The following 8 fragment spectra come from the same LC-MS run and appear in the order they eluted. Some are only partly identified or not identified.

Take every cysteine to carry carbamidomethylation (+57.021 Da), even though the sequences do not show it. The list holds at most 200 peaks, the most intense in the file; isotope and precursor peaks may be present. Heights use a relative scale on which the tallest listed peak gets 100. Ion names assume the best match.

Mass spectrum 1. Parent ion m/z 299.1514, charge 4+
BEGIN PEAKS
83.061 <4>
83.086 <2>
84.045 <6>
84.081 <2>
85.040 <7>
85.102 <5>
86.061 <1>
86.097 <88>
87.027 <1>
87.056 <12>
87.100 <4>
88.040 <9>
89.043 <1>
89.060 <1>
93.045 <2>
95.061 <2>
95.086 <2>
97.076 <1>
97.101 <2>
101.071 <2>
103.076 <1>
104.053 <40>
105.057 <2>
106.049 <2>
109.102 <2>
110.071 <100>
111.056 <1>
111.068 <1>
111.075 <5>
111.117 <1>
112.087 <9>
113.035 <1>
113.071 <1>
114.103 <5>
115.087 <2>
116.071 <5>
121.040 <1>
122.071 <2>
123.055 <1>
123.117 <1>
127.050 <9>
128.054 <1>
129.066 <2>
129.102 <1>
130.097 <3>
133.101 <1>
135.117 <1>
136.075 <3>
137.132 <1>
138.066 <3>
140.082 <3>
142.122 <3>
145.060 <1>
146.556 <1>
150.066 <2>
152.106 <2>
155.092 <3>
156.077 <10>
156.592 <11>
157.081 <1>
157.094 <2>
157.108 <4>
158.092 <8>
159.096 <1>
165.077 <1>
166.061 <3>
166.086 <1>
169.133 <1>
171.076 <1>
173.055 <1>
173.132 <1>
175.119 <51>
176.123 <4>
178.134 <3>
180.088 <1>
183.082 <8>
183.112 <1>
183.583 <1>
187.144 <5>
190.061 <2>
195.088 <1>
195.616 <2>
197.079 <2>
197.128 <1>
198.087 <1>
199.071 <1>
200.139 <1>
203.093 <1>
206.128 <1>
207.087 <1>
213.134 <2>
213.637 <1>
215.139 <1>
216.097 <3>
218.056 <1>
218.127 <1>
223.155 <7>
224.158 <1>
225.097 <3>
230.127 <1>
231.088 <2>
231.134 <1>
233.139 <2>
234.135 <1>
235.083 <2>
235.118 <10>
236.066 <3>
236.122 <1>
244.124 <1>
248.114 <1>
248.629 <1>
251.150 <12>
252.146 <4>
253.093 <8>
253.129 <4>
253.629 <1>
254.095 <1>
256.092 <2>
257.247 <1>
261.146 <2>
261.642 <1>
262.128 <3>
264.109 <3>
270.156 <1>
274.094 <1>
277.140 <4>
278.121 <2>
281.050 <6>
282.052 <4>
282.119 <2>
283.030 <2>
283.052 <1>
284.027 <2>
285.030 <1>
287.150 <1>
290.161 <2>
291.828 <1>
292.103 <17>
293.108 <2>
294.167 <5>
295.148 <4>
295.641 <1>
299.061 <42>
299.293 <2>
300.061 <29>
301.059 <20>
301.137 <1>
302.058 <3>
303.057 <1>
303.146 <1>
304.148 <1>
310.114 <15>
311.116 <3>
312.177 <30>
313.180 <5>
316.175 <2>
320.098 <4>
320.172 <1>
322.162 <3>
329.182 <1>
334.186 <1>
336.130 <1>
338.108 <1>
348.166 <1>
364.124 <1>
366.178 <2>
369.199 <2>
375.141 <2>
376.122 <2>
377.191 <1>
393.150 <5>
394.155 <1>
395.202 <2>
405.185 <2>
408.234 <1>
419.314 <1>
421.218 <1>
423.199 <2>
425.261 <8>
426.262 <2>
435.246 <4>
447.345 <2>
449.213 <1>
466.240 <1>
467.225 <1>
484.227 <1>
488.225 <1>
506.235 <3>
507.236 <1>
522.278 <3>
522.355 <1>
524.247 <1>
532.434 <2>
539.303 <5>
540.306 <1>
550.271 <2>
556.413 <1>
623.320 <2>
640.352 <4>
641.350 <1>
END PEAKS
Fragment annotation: y1 175.119, y2 312.177, y2 2+ 156.592, y3 425.261, y3 2+ 213.134, y4 539.303, y4 2+ 270.156, y5 640.352, y1-H2O 157.108, y1-NH3 158.092, y2-H2O 294.167, y2-NH3 295.148, y3-NH3 408.234, y4-NH3 522.278, y4-NH3 2+ 261.642, y5-NH3 623.320, GD-CO internal 145.060, GD internal 173.055, LT-CO internal 187.144, LT-H2O internal 197.128, TN-H2O internal 198.087, LT internal 215.139, TN internal 216.097, HL-CO internal 223.155, DH-CO internal 225.097, HL internal 251.150, DH internal 253.093, GDH internal 310.114, LTN internal 329.182, DHL internal 366.178, GDHL internal 423.199, HLTN internal 466.240, DHLT internal 467.225, immonium L/I 86.097, immonium N 87.056, immonium D 88.040, immonium M 104.053, immonium H 110.071, immonium R-NH3 112.087, immonium L/I iso1 87.100, immonium D iso1 89.043, immonium M iso1 105.057, immonium H iso1 111.075, y2 2+ iso1 157.094, y1-NH3 iso1 159.096, y1 iso1 176.123, y3 2+ iso1 213.637, HL-CO internal iso1 224.158, DH internal iso1 254.095, GDH internal iso1 311.116, y2 iso1 313.180, y3 iso1 426.262, y4 iso1 540.306, y5 iso1 641.350
Leading candidate: MGDHLTNLHR, probability 99%

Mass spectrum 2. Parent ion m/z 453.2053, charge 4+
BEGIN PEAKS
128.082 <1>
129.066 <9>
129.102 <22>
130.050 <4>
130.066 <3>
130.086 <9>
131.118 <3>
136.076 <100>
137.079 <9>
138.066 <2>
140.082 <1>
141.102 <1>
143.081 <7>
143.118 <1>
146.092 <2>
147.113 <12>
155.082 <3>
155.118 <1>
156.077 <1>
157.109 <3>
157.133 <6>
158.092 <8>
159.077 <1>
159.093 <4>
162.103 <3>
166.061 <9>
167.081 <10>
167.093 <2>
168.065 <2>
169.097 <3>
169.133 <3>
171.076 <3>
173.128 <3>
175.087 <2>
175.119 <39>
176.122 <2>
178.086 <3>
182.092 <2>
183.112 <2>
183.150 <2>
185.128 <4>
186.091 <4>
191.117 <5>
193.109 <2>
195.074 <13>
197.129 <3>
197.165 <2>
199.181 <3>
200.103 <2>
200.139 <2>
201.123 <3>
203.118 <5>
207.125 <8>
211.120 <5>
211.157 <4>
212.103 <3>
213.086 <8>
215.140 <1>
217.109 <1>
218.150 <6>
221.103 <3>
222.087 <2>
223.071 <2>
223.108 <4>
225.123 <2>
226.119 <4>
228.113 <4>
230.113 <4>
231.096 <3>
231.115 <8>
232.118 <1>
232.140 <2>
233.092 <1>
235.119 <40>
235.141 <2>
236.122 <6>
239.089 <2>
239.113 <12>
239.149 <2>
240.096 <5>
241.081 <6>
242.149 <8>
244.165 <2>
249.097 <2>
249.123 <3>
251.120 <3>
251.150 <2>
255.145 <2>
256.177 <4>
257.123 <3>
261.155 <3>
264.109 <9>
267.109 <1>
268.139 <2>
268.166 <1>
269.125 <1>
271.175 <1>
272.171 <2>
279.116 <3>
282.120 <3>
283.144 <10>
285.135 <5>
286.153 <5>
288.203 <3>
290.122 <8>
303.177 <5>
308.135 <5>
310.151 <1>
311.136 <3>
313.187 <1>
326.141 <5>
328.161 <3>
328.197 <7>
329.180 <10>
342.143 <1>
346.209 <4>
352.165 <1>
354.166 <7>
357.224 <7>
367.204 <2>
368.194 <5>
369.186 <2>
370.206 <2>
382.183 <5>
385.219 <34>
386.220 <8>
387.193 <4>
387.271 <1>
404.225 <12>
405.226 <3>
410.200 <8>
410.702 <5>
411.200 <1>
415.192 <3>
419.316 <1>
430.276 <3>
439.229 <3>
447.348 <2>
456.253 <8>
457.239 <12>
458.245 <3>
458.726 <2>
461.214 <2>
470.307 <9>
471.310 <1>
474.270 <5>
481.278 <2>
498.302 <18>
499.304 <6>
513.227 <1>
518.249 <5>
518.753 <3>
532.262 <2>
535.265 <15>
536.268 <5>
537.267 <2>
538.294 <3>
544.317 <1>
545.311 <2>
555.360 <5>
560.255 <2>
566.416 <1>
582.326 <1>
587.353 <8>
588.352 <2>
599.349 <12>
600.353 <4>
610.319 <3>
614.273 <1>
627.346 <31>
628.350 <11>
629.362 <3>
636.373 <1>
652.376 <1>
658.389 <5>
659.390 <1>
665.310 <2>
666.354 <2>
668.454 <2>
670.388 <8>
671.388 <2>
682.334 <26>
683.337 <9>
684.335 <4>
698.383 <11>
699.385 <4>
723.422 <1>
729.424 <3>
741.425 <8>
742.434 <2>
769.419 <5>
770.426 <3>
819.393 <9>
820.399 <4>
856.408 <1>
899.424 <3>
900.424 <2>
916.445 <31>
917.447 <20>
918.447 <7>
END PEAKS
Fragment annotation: y1 175.119, y2 303.177, y3 404.225, y4 535.265, y4 2+ 268.139, y5 682.334, y6 819.393, y6 2+ 410.200, y7 916.445, y7 2+ 458.726, y1-H2O 157.109, y1-NH3 158.092, y2-NH3 286.153, y5-NH3 665.310, y7-NH3 899.424, y8-H2O 2+ 518.249, b2-H2O 241.081, a2 231.096, PHFM internal 513.227, PHFMT internal 614.273, immonium Y 136.076, immonium Y iso1 137.079, y1 iso1 176.122, y3 iso1 405.226, y6 2+ iso1 410.702, y6 2+ iso2 411.200, y8-H2O 2+ iso1 518.753, y4 iso1 536.268, y4 iso2 537.267, y5 iso1 683.337, y5 iso2 684.335, y6 iso1 820.399, y7-NH3 iso1 900.424, y7 iso1 917.447, y7 iso2 918.447
Leading candidate: EEFYSTHPHFMTQR, probability 99%

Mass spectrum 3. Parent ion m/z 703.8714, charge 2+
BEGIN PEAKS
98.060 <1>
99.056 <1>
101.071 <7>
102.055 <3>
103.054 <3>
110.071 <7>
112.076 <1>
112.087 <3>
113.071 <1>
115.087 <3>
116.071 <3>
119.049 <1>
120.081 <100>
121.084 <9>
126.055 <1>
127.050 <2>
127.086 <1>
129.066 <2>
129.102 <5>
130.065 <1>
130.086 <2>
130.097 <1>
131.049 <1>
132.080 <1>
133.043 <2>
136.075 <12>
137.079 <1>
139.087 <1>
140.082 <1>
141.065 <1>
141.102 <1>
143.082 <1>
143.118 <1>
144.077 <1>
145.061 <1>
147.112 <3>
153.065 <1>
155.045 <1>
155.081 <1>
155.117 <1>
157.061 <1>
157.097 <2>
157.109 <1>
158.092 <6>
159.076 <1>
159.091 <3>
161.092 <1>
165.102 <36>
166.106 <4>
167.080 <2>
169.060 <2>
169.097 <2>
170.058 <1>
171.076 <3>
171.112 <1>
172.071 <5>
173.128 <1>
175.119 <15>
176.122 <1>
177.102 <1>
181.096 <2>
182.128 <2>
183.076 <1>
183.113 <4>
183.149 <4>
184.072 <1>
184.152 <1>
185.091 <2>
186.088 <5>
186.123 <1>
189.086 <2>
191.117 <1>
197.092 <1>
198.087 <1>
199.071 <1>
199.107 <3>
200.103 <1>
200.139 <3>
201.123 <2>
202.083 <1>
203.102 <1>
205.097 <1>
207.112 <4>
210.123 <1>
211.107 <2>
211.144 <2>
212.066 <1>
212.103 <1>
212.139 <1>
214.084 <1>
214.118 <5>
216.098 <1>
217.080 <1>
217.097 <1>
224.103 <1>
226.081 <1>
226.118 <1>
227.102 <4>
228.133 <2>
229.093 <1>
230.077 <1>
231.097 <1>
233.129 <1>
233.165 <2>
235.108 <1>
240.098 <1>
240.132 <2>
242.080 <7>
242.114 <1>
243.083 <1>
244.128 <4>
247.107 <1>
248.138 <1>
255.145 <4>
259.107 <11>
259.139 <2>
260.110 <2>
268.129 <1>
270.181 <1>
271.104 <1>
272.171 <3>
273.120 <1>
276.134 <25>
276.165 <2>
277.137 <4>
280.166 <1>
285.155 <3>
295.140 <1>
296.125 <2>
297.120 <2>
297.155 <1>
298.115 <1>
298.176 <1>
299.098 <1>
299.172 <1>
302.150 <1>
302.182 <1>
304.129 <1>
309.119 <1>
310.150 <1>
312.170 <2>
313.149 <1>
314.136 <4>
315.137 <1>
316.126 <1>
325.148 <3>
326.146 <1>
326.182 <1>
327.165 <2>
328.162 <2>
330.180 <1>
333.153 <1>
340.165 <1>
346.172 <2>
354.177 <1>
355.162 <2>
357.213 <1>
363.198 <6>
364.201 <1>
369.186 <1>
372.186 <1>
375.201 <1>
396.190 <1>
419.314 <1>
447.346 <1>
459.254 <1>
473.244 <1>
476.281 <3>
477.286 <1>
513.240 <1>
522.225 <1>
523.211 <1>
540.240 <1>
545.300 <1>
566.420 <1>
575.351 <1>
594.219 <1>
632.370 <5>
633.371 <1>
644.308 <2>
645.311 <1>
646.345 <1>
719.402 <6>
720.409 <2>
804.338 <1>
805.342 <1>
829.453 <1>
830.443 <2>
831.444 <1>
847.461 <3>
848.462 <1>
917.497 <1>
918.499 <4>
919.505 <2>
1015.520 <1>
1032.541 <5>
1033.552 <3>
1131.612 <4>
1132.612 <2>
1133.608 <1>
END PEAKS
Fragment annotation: y1 175.119, y2 276.165, y3 363.198, y4 476.281, y5 575.351, y6 632.370, y7 719.402, y8 847.461, y9 918.499, y10 1032.541, y11 1131.612, b2 276.134, b3 375.201, y1-H2O 157.109, y1-NH3 158.092, y2-NH3 259.139, y3-NH3 346.172, y4-NH3 459.254, y8-H2O 829.453, y8-NH3 830.443, y10-NH3 1015.520, b2-NH3 259.107, a2 248.138, SG-H2O internal 127.050, GV-CO internal 129.102, SG internal 145.061, GV internal 157.097, ST-CO internal 161.092, ST-H2O internal 171.076, IS-CO internal 173.128, IS-H2O internal 183.113, NA internal 186.088, VN-CO internal 186.123, ST internal 189.086, QS-H2O internal 198.087, AQ internal 200.103, QV-CO internal 200.139, IS internal 201.123, VN internal 214.118, QS internal 216.098, SGV-H2O internal 226.118, QV internal 228.133, SGV internal 244.128, GVI internal 270.181, QSG internal 273.120, VNA internal 285.155, SGVI internal 357.213, QSGV internal 372.186, immonium Q 101.071, immonium R-NH3 112.087, immonium F 120.081, immonium F iso1 121.084, y1 iso1 176.122, b2-NH3 iso1 260.110, b2 iso1 277.137, y3 iso1 364.201, y4 iso1 477.286, y6 iso1 633.371, y7 iso1 720.409, y8-NH3 iso1 831.444, y8 iso1 848.462, y9 iso1 919.505, y10 iso1 1033.552, y11 iso1 1132.612, y11 iso2 1133.608
Leading candidate: FQVNAQSGVISTR, probability 99%

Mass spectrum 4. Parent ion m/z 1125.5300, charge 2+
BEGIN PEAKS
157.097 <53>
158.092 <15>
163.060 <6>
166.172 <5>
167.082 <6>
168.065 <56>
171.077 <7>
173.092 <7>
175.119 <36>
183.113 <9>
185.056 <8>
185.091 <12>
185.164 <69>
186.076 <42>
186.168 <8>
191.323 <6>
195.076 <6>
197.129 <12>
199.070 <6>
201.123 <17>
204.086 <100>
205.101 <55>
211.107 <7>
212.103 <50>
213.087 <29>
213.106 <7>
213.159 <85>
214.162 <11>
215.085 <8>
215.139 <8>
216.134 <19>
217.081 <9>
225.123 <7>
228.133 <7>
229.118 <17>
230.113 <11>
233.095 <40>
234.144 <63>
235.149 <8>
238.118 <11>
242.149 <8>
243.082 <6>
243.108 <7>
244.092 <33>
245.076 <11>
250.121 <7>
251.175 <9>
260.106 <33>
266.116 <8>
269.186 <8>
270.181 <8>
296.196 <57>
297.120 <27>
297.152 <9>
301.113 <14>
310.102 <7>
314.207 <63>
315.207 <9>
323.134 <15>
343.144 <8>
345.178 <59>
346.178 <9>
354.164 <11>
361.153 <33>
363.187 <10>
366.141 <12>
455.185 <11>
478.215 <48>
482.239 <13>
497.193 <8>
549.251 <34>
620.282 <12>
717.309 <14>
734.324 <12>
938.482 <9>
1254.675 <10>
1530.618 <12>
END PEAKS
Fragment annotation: y2 234.144, y3 363.187, y4 478.215, y5 549.251, y6 620.282, y7 734.324, b2 213.159, b3 314.207, y2-H2O 216.134, y3-H2O 345.178, y7-NH3 717.309, b3-H2O 296.196, a2 185.164, TAG-H2O internal 212.103, TAG internal 230.113, AGN internal 243.108, GNE internal 301.113, TMQ-H2O internal 343.144, TMQ internal 361.153, a2 iso1 186.168, TAG-H2O internal iso1 213.106, b2 iso1 214.162, y2 iso1 235.149, b3 iso1 315.207, y3-H2O iso1 346.178
Leading candidate: LVTMQTAGNEVELENAADESK as its M+1 isotope, probability 80%; or LVTMQTAGN(deam)EVELENAADESK, probability 5%

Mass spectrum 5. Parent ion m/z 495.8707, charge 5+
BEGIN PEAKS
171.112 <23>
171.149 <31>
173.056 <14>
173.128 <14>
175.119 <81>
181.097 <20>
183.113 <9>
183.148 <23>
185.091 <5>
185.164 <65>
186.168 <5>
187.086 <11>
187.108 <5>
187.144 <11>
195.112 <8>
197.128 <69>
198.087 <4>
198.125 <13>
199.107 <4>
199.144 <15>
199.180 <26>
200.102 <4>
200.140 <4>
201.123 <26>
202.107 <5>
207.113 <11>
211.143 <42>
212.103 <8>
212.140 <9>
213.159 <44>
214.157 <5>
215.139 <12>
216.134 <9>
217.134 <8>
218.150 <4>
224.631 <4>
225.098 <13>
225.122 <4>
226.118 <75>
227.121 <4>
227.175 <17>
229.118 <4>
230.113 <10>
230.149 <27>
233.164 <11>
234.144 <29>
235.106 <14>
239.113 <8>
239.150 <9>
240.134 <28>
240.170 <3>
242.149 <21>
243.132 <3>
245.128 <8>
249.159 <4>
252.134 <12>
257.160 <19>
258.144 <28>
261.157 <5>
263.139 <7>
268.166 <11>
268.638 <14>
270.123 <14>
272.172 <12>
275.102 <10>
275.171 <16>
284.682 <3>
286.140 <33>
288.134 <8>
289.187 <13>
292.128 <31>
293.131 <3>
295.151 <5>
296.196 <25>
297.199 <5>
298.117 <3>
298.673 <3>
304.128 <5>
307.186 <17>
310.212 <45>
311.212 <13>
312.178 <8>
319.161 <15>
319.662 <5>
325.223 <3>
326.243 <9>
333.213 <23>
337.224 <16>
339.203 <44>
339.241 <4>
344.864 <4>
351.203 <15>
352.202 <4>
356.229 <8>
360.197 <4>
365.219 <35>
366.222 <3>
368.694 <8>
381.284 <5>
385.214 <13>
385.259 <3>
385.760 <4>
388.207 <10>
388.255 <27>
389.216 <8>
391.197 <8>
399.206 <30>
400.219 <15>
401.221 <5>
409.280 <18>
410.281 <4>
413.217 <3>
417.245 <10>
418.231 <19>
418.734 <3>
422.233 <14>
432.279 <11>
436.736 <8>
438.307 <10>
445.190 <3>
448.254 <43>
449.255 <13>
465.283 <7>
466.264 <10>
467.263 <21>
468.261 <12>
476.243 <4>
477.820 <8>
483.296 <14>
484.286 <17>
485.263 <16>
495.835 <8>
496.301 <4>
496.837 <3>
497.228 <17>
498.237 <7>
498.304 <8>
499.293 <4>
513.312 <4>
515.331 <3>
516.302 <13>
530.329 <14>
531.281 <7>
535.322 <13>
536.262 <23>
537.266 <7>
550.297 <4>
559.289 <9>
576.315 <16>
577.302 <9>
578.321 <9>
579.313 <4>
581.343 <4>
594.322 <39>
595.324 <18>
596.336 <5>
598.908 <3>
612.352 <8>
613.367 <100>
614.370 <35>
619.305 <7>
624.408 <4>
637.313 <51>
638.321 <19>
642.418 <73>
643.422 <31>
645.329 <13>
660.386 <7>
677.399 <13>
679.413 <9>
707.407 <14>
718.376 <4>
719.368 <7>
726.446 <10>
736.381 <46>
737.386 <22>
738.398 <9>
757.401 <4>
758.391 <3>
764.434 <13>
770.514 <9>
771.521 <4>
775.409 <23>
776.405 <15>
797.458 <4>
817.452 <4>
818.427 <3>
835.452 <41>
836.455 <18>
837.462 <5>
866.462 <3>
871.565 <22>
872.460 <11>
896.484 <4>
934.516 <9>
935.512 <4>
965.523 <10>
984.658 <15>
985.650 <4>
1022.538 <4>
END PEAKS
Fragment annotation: y1 175.119, y2 312.178, y3 399.206, y4 536.262, y4 2+ 268.638, y5 637.313, y5 2+ 319.161, y6 736.381, y6 2+ 368.694, y7 835.452, y7 2+ 418.231, y8 934.516, b2 292.128, b3 391.197, b5 660.386, b6 775.409, b6 2+ 388.207, b7 872.460, b7 2+ 436.736, b8 2+ 485.263, y2-NH3 295.151, y5-H2O 619.305, y6-H2O 718.376, y6-NH3 719.368, y7-H2O 817.452, y7-NH3 818.427, b2-NH3 275.102, b6-H2O 757.401, b6-NH3 758.391, SGL-H2O internal 240.134, SGL internal 258.144, GLP internal 268.166, PVV internal 296.196, LPV internal 310.212, LPVV internal 409.280, PPFA internal 413.217, VLRD internal 484.286, b2 iso1 293.131, PVV internal iso1 297.199, LPV internal iso1 311.212, y5 2+ iso1 319.662, LPVV internal iso1 410.281, y7 2+ iso1 418.734, y4 iso1 537.266, y5 iso1 638.321, y6 iso1 737.386, b6 iso1 776.405, y7 iso1 836.455, y7 iso2 837.462, y8 iso1 935.512
Leading candidate: YQVLRDPPFASGLPVVVTHSHR, probability 99%

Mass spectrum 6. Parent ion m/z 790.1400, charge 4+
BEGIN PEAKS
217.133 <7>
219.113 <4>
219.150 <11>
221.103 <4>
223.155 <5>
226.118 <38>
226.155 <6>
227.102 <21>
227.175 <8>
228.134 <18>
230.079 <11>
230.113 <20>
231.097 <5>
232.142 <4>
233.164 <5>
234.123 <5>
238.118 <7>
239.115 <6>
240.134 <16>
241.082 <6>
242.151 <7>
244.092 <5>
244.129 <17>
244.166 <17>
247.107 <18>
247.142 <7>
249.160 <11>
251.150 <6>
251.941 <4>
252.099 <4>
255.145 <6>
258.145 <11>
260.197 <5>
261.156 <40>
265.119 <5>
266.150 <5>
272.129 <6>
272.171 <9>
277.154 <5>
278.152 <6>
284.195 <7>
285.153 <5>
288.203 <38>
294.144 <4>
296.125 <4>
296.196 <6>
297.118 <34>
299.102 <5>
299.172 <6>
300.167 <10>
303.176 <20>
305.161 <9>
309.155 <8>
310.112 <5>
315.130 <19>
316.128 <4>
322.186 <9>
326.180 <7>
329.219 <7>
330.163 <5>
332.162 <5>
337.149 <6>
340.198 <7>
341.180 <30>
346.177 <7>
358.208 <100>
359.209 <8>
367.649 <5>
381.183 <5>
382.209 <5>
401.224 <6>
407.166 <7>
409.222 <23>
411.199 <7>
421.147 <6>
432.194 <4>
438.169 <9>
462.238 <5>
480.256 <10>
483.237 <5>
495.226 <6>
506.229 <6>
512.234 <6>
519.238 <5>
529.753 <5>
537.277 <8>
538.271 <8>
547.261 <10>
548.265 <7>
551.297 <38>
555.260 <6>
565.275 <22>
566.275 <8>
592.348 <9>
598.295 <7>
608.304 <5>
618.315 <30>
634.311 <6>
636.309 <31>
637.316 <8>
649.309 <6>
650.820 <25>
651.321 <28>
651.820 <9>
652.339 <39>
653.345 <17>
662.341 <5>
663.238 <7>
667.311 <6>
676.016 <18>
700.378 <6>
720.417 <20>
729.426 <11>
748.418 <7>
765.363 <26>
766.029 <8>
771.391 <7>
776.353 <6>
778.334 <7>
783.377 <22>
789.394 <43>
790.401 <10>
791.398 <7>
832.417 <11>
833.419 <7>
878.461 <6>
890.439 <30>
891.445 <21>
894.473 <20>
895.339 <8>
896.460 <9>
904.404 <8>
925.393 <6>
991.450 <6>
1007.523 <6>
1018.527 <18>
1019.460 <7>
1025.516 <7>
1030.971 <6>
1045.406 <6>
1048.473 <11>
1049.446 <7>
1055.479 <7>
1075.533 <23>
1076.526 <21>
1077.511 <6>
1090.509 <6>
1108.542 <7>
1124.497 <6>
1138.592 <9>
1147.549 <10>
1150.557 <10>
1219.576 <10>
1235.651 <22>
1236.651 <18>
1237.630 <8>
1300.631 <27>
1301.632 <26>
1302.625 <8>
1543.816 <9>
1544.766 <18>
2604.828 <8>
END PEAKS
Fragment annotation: y2 322.186, y3 409.222, y4 480.256, y5 551.297, y6 652.339, y8 890.439, y10 1075.533, y10 2+ 538.271, y13 1300.631, y13 2+ 650.820, y16 3+ 565.275, b3 258.145, b10 2+ 519.238, b11 1150.557, y2-NH3 305.161, y4-H2O 462.238, y7-H2O 771.391, y10-NH3 2+ 529.753, b3-H2O 240.134, b10-H2O 1019.460, b12-H2O 1219.576, b13-NH3 2+ 667.311, PGA internal 226.118, AAS internal 230.113, SGV internal 244.129, GVQ internal 285.153, THTA internal 411.199, y13 2+ iso1 651.321, y13 2+ iso2 651.820, y6 iso1 653.345, y8 iso1 891.445, y13 iso1 1301.632, y13 iso2 1302.625
Leading candidate: LSGVQDGHQDISLLYTEPGAGQTHTAASFR as its M+1 isotope, probability 90%

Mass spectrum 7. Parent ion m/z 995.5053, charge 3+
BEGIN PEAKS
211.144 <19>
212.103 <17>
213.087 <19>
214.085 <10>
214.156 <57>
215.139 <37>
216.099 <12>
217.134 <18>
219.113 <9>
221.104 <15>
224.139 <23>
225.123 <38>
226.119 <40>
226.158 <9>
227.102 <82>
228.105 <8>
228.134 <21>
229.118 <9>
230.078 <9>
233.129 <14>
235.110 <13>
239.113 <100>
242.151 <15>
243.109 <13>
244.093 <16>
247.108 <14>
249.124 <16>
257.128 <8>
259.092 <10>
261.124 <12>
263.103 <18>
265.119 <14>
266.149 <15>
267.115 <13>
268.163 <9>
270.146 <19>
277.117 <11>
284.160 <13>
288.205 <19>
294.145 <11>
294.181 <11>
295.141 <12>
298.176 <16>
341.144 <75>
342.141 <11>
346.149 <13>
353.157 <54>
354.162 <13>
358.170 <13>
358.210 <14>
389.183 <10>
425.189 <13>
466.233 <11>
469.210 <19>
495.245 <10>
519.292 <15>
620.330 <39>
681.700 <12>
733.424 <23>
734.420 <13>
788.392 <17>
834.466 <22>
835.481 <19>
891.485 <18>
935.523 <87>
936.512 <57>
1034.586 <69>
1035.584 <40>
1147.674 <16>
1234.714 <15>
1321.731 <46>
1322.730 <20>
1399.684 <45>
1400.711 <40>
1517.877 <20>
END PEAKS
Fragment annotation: y2 288.205, y5 519.292, y6 620.330, y7 733.424, y8 834.466, y9 935.523, y10 1034.586, y11 1147.674, y12 1234.714, y13 1321.731, y15 1517.877, y3-NH3 358.210, y18-NH3 2+ 936.512, b7-CH4SO 788.392, PVS-H2O internal 266.149, PVS internal 284.160, PENQ internal 469.210, y10 iso1 1035.584, y13 iso1 1322.730
Leading candidate: AKEQTFM(ox)FPENQPVSSLVTTITGSSLR, probability 90%

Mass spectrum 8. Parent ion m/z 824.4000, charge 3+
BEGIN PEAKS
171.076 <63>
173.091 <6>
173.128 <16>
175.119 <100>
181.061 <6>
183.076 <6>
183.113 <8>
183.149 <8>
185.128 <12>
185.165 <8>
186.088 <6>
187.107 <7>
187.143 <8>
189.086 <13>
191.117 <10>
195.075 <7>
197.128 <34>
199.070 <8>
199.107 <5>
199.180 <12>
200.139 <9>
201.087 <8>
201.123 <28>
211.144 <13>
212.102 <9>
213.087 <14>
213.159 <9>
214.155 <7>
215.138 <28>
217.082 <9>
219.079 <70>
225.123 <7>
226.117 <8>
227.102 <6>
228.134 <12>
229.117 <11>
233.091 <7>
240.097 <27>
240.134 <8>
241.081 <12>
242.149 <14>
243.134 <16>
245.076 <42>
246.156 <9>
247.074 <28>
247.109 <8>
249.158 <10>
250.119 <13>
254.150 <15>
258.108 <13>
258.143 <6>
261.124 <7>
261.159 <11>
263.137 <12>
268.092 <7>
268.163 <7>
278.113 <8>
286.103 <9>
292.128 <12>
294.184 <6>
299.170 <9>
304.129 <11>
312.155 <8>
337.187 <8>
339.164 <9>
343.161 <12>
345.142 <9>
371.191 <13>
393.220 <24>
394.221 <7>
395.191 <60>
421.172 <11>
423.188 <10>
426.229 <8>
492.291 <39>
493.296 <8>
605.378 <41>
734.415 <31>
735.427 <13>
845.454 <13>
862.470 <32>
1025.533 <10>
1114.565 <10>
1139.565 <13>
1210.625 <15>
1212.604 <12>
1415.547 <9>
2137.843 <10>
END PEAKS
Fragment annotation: y1 175.119, y2 246.156, y3 393.220, y4 492.291, y5 605.378, y6 734.415, y7 862.470, y8 1025.533, y9 1139.565, y10 1210.625, b2 247.074, y7-NH3 845.454, a2 219.079, LAN internal 299.170, SEQ internal 345.142, EQL internal 371.191, YQE internal 421.172, y3 iso1 394.221, y4 iso1 493.296
Leading candidate: DMSSEQLDEILANYQEIVFAR, probability 90%

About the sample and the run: Taxon: Homo sapiens. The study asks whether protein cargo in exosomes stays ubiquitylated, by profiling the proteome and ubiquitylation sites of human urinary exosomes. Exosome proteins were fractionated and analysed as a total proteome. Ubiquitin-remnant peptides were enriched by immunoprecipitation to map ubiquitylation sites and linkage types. The sample: material: urinary exosomes. Cleaved with trypsin. The fragmentation method was HCD.